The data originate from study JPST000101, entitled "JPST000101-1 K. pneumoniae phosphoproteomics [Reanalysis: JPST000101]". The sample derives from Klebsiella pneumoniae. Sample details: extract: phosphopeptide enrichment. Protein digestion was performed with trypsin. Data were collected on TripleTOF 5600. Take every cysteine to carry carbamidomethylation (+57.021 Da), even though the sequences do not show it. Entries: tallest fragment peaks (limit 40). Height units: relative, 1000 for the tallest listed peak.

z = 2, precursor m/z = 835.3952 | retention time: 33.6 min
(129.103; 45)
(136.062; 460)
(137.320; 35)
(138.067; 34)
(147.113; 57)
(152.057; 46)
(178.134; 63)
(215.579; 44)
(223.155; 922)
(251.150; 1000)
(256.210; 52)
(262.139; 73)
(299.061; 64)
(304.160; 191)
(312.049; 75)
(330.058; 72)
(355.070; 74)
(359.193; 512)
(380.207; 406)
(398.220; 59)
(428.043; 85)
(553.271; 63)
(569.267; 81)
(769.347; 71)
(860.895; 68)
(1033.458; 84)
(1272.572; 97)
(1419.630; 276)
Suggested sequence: HLFTSESVSEGHPDK (almost certain)
Mods: none
Chemical formula: C72H108N20O26
Monoisotopic mass: 1668.7744 Da
Bonds covered: 7 of 14
Source protein: S-adenosylmethionine synthase (metK, A6TDV1)
Measured neutral mass: 1668.776 Da
Residues the ladder does not order: H1-L2, T4-V8, S9-E10, G11-H12
Matched peaks: 251.150 b2, 223.155 a2, 359.193 y3, 380.207 b3-H2O, 1419.630 y13, 1272.572 y12, 262.139 y2, 769.347 y7, 553.271 y5, 398.220 b3, 147.113 y1, 129.103 y1-H2O